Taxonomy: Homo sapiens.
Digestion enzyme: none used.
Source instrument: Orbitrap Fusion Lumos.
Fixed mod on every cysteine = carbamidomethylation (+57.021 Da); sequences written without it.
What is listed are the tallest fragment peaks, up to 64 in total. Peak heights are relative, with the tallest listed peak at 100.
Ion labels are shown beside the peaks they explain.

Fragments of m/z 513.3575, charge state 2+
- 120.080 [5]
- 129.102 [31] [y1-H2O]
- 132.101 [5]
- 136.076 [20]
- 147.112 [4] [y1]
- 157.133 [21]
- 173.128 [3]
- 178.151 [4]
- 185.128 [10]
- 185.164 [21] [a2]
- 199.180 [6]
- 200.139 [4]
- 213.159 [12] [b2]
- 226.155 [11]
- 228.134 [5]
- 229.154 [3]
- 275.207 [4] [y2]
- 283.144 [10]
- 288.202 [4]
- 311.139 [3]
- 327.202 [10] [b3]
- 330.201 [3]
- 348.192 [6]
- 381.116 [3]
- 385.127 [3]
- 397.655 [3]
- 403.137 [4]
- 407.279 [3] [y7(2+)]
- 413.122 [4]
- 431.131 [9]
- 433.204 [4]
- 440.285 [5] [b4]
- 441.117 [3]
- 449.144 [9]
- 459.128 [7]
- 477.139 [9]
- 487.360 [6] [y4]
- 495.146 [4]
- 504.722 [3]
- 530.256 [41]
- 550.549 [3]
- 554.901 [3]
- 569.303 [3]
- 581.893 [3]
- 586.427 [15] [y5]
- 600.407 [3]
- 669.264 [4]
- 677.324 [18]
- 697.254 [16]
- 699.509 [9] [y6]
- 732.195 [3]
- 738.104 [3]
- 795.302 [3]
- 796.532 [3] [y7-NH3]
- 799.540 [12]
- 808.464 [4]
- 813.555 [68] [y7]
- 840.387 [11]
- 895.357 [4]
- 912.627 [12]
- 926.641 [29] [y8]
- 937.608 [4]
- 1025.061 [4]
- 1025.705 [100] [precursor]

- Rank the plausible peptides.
  VLNLVIVKK [99%]

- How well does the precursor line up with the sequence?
  From the calculated m/z, 513.3577, an error of -0.4 ppm follows.

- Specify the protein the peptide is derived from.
  Small ribosomal subunit protein eS6 (RPS6, P62753), residues 108 to 116.